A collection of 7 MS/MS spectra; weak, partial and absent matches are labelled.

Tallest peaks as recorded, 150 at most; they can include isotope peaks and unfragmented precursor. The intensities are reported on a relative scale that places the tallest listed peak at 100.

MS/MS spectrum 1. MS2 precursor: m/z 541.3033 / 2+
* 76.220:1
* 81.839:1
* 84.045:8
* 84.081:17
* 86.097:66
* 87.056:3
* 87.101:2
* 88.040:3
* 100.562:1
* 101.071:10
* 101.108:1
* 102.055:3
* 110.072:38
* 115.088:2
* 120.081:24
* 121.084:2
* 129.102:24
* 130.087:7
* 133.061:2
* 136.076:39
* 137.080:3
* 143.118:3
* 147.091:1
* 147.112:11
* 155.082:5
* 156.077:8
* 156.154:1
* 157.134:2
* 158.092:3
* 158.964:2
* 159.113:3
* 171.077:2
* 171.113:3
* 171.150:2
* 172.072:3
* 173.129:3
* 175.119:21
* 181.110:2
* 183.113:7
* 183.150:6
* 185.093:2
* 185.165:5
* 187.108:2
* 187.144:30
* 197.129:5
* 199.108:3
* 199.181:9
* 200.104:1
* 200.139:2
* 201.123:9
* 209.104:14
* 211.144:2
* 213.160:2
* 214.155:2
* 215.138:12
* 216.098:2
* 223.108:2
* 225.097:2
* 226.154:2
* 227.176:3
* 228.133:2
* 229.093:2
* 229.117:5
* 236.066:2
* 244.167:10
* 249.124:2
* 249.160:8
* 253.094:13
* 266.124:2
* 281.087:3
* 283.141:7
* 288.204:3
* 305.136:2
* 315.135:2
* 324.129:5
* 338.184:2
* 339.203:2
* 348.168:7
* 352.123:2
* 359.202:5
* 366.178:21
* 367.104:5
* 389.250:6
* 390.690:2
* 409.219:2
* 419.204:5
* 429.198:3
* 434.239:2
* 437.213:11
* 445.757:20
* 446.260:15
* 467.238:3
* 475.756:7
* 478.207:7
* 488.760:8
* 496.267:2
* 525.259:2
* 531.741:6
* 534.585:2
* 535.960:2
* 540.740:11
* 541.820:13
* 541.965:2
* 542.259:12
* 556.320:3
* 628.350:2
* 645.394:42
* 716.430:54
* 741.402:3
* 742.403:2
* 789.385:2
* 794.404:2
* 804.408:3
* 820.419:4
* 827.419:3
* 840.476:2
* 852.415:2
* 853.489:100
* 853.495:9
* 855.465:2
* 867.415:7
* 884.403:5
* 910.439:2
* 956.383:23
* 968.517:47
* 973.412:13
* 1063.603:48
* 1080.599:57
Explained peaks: 175.119 y1 +R, 288.204 y2 +I, 389.250 y3 +T, 645.394 y5 +LE[Methyl], 716.430 y6 +A, 853.489 y7 +H, 968.517 y8 +D, 229.117 b2 +ID, 366.178 b3 +H, 437.213 b4 +A, 794.404 b7 +LE[Methyl]T, 158.092 y1-NH3, 475.756 y8-H2O(2+), 348.168 b3-H2O, 419.204 b4-H2O, 201.123 a2, 338.184 a3, 409.219 a4, 181.110 internal HA-CO, 187.144 internal TI-CO, 197.129 internal TI-H2O, 209.104 internal HA, 215.138 internal TI, 225.097 internal DH-CO, 253.094 internal DH, 324.129 internal DHA, 86.097 immonium L/I, 88.040 immonium D, 110.072 immonium H, 87.101 immonium L/I M+1
Shortlist:
1. IDHALE[Methyl]TIR (confidence 0.90)
Mass error: -0.7 ppm | Explained intensity: 47% | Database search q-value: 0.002 | Neutral mass: 1080.592 Da | Order not shown by the fragments: L5-E6

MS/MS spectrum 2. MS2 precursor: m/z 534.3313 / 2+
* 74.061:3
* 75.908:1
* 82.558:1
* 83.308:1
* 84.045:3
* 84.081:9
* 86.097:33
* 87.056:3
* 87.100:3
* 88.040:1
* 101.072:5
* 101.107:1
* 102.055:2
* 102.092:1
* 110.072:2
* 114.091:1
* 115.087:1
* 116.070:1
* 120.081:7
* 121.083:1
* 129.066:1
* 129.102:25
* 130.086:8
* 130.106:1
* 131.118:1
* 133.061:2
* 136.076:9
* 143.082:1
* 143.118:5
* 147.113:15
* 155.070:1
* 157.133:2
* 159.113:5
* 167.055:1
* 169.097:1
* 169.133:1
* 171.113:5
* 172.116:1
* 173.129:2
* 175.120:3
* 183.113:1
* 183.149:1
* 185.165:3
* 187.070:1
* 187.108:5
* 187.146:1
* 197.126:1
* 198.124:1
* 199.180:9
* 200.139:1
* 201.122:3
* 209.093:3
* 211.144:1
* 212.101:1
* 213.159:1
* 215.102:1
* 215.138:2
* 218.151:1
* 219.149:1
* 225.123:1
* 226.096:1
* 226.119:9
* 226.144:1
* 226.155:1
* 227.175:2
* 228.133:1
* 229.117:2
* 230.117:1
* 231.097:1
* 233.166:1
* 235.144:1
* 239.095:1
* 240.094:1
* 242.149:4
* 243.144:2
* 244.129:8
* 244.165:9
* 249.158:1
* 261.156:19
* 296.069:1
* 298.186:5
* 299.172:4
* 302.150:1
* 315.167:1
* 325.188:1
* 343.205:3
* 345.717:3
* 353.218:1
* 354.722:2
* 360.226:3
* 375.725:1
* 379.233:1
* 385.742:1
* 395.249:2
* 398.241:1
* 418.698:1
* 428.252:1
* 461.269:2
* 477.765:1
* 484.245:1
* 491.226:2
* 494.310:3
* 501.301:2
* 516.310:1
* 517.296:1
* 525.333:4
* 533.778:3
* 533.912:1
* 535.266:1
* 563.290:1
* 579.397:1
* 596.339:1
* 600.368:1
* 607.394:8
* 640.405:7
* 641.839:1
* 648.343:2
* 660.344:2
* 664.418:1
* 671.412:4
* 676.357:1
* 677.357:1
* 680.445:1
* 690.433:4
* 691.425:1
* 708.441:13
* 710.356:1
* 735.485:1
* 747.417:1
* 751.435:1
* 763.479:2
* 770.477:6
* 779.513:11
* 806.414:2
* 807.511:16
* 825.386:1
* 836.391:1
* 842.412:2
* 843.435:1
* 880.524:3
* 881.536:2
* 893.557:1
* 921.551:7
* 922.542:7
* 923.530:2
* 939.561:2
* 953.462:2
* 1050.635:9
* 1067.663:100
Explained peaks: 147.113 y1 +K, 261.156 y2 +N, 360.226 y3 +V, 461.269 y4 +T, 770.477 y7 +PVL, 385.742 y7(2+), 298.186 b2 +[Formyl]-IR, 494.310 b4 +PV, 607.394 b5 +L, 708.441 b6 +T, 354.722 b6(2+), 807.511 b7 +V, 921.551 b8 +N, 129.102 y1-H2O, 130.086 y1-NH3, 243.144 y2-H2O, 244.129 y2-NH3, 690.433 b6-H2O, 691.425 b6-NH3, 345.717 b6-H2O(2+), 395.249 b7-H2O(2+), 114.091 a1, 579.397 a5, 680.445 a6, 779.513 a7, 893.557 a8, 525.333 precursor-H2O(2+), 1067.663 precursor, 315.167 internal TVN, 428.252 internal LTVN, 74.061 immonium T, 84.081 immonium K-NH3, 86.097 immonium L/I, 87.056 immonium N, 101.107 immonium K, 87.100 immonium L/I M+1, 130.106 y1-H2O M+1
Shortlist:
1. [Formyl]-IRPVLTVNK (confidence 0.75)
Neutral mass: 1066.648 Da

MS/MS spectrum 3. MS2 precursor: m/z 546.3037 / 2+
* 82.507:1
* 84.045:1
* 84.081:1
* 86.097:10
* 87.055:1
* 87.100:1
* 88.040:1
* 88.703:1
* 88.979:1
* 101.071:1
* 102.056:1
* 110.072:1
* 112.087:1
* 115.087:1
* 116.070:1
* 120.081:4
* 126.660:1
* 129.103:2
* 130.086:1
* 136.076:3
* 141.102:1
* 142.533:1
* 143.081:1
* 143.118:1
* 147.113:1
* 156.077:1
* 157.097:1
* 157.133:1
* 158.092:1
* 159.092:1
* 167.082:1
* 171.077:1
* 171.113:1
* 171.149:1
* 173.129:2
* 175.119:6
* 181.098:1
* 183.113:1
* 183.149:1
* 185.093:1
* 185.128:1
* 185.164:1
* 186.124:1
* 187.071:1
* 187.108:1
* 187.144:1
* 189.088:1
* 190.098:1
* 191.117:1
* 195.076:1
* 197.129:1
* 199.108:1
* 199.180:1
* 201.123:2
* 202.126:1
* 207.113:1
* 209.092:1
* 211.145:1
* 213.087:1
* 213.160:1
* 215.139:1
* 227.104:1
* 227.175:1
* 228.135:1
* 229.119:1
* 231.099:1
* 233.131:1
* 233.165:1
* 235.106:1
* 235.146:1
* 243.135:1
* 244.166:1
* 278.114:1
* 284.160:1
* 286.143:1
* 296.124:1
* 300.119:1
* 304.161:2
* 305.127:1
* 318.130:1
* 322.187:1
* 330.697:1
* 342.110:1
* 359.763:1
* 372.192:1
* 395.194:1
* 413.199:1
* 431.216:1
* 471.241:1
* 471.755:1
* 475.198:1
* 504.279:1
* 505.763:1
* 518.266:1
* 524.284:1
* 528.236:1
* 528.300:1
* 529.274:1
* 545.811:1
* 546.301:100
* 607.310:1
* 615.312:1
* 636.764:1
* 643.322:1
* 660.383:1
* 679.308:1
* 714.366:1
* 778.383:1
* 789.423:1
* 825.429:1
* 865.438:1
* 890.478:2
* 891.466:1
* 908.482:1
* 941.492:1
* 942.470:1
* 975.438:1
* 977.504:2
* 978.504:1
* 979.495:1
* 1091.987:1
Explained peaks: 175.119 y1 +R, 322.187 y2 +F, 660.383 y5 +IPQ, 330.697 y5(2+), 789.423 y6 +E, 890.478 y7 +T, 977.504 y8 +S, 201.123 b2 +IS, 431.216 b4 +TE, 158.092 y1-NH3, 183.113 b2-H2O, 284.160 b3-H2O, 413.199 b4-H2O, 173.129 a2, 171.077 internal ST-H2O, 183.149 internal IP-CO, 189.088 internal ST, 211.145 internal IP, 213.087 internal TE-H2O, 215.139 internal EI-CO, 231.099 internal TE, 243.135 internal EI, 300.119 internal STE-H2O, 318.130 internal STE, 84.045 immonium E-H2O, 86.097 immonium L/I, 101.071 immonium Q, 102.056 immonium E, 112.087 immonium R-NH3, 120.081 immonium F, 87.100 immonium L/I M+1, 202.126 b2 M+1, 978.504 y8 M+1
Shortlist:
1. ISTEIPQFR at M+1 (confidence 0.99)
Explained intensity: 23% | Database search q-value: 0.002 | Neutral mass: 1090.593 Da (M+1 peak) | Order not shown by the fragments: I5-Q7

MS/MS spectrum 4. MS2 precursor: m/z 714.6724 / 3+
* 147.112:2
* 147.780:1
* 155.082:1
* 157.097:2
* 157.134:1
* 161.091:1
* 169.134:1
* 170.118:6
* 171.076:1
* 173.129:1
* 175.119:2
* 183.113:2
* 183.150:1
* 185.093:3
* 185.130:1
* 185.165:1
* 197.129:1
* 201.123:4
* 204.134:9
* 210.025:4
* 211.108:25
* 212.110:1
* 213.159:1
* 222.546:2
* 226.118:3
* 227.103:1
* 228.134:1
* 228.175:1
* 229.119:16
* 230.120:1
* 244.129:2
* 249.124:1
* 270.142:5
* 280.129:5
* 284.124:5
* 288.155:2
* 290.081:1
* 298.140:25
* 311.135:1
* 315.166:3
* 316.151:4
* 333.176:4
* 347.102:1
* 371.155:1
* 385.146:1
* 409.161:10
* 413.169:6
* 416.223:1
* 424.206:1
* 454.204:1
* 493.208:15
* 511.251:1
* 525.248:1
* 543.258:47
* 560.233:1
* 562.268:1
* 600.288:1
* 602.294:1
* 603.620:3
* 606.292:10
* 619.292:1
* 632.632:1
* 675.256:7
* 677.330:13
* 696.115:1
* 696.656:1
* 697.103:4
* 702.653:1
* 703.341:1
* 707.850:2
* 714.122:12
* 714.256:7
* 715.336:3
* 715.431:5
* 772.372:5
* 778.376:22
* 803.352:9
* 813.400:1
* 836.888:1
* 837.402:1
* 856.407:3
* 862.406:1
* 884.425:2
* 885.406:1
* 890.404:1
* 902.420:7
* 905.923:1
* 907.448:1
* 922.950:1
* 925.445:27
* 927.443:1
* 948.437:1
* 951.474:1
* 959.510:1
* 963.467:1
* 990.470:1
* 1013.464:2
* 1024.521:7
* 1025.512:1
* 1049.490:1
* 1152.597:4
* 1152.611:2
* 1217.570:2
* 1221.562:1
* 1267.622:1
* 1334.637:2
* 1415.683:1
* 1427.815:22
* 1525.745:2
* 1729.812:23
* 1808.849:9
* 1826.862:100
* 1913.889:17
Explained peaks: 147.112 y1 +K, 204.134 y2 +G, 333.176 y3 +E, 493.208 y4 +C[Carbamidomethyl], 606.292 y5 +I, 677.330 y6 +A, 778.376 y7 +T, 925.445 y8 +F, 1024.521 y9 +V, 1152.611 y10 +K, 707.850 y12(2+) +FD, 772.372 y13(2+) +E, 1729.812 y15 +GE, 1826.862 y16 +P, 1913.889 y17 +S, 229.119 b2 +[Formyl]-VT, 316.151 b3 +S, 1217.570 b11, 315.166 y3-H2O, 1525.745 y13-H2O, 856.407 y15-H2O(2+), 1808.849 y16-H2O, 948.437 y17-H2O(2+), 211.108 b2-H2O, 298.140 b3-H2O, 600.288 b11-H2O(2+), 201.123 a2, 288.155 a3, 155.082 internal PG, 157.097 internal SP-CO, 157.134 internal AI-CO, 185.093 internal SP, 185.130 internal AI, 244.129 internal DK, 249.124 internal FT, 284.124 internal PGE, 290.081 internal C[Carbamidomethyl]E, 347.102 internal C[Carbamidomethyl]EG, 371.155 internal SPGE, 413.169 internal PGEE, 560.233 internal PGEEF, 212.110 b2-H2O M+1, 230.120 b2 M+1
Shortlist:
1. [Formyl]-VTSPGEEFDKVFTAIC[Carbamidomethyl]EGK (confidence 0.55)
2. VT[Formyl]SPGEEFDKVFTAIC[Carbamidomethyl]EGK (confidence 0.20)
3. VTS[Formyl]PGEEFDKVFTAIC[Carbamidomethyl]EGK (confidence 0.15)
Neutral mass: 2140.995 Da

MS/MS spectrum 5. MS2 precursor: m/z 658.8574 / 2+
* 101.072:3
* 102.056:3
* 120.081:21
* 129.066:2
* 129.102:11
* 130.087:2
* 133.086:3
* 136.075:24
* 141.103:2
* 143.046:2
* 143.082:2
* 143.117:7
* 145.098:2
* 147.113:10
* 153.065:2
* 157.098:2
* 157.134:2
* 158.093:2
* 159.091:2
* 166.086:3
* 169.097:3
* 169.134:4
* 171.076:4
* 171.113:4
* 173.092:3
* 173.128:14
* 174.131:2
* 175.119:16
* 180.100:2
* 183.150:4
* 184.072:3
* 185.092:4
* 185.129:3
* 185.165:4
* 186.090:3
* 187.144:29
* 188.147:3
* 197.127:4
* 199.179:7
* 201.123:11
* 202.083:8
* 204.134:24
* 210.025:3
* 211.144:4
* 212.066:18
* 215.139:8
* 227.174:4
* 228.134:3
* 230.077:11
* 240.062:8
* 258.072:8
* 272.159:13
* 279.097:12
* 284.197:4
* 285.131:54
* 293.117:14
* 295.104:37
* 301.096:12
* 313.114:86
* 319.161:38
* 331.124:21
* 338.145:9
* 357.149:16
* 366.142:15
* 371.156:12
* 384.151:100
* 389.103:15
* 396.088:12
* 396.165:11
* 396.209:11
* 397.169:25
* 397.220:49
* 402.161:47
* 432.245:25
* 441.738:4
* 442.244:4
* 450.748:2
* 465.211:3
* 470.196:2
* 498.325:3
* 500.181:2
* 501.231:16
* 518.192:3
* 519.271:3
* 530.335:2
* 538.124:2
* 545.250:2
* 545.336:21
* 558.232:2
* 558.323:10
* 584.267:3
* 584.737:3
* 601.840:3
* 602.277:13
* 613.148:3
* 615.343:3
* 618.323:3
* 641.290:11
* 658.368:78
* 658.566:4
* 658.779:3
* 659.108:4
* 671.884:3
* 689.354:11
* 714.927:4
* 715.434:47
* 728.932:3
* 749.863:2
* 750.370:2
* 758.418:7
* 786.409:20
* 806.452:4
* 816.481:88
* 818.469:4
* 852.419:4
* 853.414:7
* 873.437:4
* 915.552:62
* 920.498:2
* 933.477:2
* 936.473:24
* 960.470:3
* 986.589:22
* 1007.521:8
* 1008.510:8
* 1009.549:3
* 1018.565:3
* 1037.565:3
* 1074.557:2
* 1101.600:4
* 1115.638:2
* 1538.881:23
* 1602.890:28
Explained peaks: 147.113 y1 +K, 204.134 y2 +G, 319.161 y3 +D, 432.245 y4 +I, 715.434 y7 +GIL, 816.481 y8 +T, 915.552 y9 +V, 986.589 y10 +A, 143.046 b2 +[Formyl]-GG, 230.077 b3 +S, 331.124 b4 +T, 402.161 b5 +A, 501.231 b6 +V, 602.277 b7 +T, 129.102 y1-H2O, 130.087 y1-NH3, 212.066 b3-H2O, 313.114 b4-H2O, 384.151 b5-H2O, 584.267 b7-H2O, 641.290 b8-H2O, 202.083 a3, 143.117 internal AV-CO, 145.098 internal TA-CO, 171.113 internal AV, 173.092 internal TA, 173.128 internal VT-CO, 199.179 internal IL-CO, 201.123 internal VT, 227.174 internal IL, 272.159 internal TAV, 284.197 internal GIL, 174.131 internal VT-CO M+1
Shortlist:
1. [Formyl]-GGSTAVTGILIDGK (confidence 0.75)
2. GGS[Formyl]TAVTGILIDGK (confidence 0.10)
3. GGST[Formyl]AVTGILIDGK (confidence 0.05)
Neutral mass: 1315.700 Da

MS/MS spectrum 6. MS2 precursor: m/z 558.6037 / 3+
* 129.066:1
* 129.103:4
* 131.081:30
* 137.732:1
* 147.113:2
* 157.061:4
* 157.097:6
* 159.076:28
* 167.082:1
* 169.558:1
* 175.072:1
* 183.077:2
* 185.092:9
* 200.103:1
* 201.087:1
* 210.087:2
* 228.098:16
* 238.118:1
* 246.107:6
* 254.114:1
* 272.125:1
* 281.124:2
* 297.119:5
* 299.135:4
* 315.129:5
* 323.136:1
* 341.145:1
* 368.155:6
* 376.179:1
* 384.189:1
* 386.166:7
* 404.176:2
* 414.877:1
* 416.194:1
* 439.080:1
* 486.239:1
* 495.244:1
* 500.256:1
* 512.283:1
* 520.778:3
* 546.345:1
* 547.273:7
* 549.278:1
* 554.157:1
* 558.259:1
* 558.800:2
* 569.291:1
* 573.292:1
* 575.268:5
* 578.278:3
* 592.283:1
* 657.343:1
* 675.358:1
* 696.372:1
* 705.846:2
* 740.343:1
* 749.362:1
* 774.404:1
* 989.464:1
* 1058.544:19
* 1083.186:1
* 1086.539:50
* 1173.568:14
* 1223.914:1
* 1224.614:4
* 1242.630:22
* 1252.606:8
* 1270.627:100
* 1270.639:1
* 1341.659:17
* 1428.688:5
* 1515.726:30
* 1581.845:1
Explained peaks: 147.113 y1 +K, 547.273 y5, 675.358 y6 +K, 495.244 y9(2+) +S[Formyl]QA, 1086.539 y10 +P, 1173.568 y11 +S, 1270.627 y12 +P, 1341.659 y13 +A, 1428.688 y14 +S, 1515.726 y15 +S, 159.076 b2 +SA, 246.107 b3 +S, 404.176 b5 +SA, 129.103 y1-H2O, 486.239 y9-H2O(2+), 578.278 y11-H2O(2+), 1252.606 y12-H2O, 705.846 y14-H2O(2+), 749.362 y15-H2O(2+), 228.098 b3-H2O, 315.129 b4-H2O, 386.166 b5-H2O, 131.081 a2, 376.179 a5, 157.061 internal SS-H2O, 157.097 internal PS-CO, 167.082 internal PS-H2O, 175.072 internal SS, 185.092 internal PS, 200.103 internal QA, 254.114 internal PSS-H2O, 272.125 internal PSS, 323.136 internal PS[Formyl]Q-H2O, 341.145 internal PS[Formyl]Q
Shortlist:
1. SASSAPSPS[Formyl]QAKPSSEK (confidence 0.35)
2. SASSAPSPSQAKPS[Formyl]SEK (confidence 0.25)
3. SASSAPSPSQAKPSS[Formyl]EK (confidence 0.25)
4. SASSAPS[Formyl]PSQAKPSSEK (confidence 0.10)
Neutral mass: 1672.789 Da

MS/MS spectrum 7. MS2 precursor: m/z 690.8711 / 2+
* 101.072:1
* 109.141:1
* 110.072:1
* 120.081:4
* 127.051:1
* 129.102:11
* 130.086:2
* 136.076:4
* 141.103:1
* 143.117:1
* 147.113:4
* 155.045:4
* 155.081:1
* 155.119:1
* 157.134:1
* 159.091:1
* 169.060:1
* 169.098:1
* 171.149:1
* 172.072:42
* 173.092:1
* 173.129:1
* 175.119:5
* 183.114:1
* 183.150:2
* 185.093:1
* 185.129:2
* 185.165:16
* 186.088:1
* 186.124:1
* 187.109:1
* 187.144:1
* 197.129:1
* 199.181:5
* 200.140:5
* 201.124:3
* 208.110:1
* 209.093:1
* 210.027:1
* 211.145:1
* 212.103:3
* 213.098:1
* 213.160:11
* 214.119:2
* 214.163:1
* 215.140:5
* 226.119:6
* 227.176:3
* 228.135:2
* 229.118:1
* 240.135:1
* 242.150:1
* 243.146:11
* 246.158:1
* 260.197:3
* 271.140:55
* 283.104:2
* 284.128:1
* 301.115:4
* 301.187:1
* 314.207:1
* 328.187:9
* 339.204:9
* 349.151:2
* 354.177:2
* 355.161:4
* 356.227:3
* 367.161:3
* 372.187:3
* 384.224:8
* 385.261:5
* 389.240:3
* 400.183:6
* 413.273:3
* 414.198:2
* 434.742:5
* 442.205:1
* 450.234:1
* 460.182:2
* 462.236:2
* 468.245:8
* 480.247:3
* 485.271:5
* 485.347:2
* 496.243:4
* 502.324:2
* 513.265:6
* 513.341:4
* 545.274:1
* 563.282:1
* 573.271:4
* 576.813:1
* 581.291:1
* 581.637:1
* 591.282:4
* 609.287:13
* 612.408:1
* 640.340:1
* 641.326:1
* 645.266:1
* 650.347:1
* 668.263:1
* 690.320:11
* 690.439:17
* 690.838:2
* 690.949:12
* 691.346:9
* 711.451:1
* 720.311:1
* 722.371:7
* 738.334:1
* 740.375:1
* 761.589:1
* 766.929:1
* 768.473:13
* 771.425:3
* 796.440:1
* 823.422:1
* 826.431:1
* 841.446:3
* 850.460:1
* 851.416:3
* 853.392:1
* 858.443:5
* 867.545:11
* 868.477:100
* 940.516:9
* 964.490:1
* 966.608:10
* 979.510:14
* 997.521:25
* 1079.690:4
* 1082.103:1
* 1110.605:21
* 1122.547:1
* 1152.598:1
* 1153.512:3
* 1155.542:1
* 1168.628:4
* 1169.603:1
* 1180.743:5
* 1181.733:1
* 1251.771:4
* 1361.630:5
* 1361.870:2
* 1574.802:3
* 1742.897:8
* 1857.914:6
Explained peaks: 147.113 y1 +K, 260.197 y2 +I, 389.240 y3 +E, 502.324 y4 +I, 771.425 y7 +E[Dehydrated]GT, 868.477 y8 +P, 434.742 y8(2+), 997.521 y9 +E, 1110.605 y10 +L, 172.072 b2 +GN, 271.140 b3 +V, 384.224 b4 +L, 513.265 b5 +E, 129.102 y1-H2O, 130.086 y1-NH3, 850.460 y8-H2O, 979.510 y9-H2O, 155.045 b2-NH3, 496.243 b5-NH3, 243.146 a3, 356.227 a4, 485.271 a5, 169.060 internal E[Dehydrated]G, 185.165 internal VL-CO, 186.124 internal NV-CO, 187.144 internal TI-CO, 197.129 internal TI-H2O, 209.093 internal PE[Dehydrated], 213.160 internal VL, 214.119 internal NV, 215.140 internal TI, 367.161 internal PE[Dehydrated]GT, 480.247 internal PE[Dehydrated]GTI, 609.287 internal PE[Dehydrated]GTIE, 214.163 internal VL M+1
Shortlist:
1. GNVLEPE[Dehydrated]GTIEIK (confidence 0.60)
2. GNVLEPEGT[Dehydrated]IEIK (confidence 0.25)
Neutral mass: 1379.728 Da

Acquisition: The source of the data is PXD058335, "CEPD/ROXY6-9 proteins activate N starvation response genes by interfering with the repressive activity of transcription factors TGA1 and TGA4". Sample source (organism): Arabidopsis thaliana. Proteolytic enzyme: trypsin. Tandem mass spectra were obtained on Q Exactive HF. Note that fragments of known charge are reported as if singly charged.